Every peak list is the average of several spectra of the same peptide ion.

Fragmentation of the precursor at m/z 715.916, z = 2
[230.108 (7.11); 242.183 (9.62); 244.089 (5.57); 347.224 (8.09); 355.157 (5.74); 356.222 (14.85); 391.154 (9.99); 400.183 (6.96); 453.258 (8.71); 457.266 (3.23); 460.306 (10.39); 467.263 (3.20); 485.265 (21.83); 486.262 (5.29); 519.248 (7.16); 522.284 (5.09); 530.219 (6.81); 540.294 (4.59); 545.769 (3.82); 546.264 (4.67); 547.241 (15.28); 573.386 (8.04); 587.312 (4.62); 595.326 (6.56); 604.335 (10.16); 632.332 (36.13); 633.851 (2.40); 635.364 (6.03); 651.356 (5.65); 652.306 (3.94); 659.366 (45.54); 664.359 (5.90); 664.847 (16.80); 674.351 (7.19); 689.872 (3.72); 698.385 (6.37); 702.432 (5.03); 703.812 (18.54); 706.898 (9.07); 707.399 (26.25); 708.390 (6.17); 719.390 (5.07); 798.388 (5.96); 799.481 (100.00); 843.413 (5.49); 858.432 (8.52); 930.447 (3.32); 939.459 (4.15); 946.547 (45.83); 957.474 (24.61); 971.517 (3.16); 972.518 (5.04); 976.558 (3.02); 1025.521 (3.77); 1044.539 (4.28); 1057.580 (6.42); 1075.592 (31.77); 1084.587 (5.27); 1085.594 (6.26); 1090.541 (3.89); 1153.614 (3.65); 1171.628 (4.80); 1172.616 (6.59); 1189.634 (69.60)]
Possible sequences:
  LKNEFPELLSIK [firm]
Modifications: none; Molecular formula: C67H111N15O19; Intensity explained: 73%; Cleavages seen: 10 of 11
Interpreted peaks:
347.224	y3
460.306	y4
573.386	y5
702.432	y6
799.481	y7
946.547	y8
1075.592	y9
1189.634	y10
595.326	y10(2+)
659.366	y11(2+)
242.183	b2
356.222	b3
485.265	b4
632.332	b5
858.432	b7
971.517	b8
486.262	b8(2+)
1084.587	b9
1171.628	b10
1057.580	y9-H2O
1172.616	y10-NH3
467.263	b4-H2O
1153.614	b10-H2O
633.851	b11-H2O(2+)
457.266	a4
604.335	a5
706.898	precursor-H2O(2+)
707.399	precursor-NH3(2+)
244.089	internal NE
391.154	internal NEF
453.258	internal PELL
519.248	internal KNEF
540.294	internal PELLS
1085.594	b9 M+1

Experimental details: The sample is from Zea mays. MS2 fragmentation method: CID.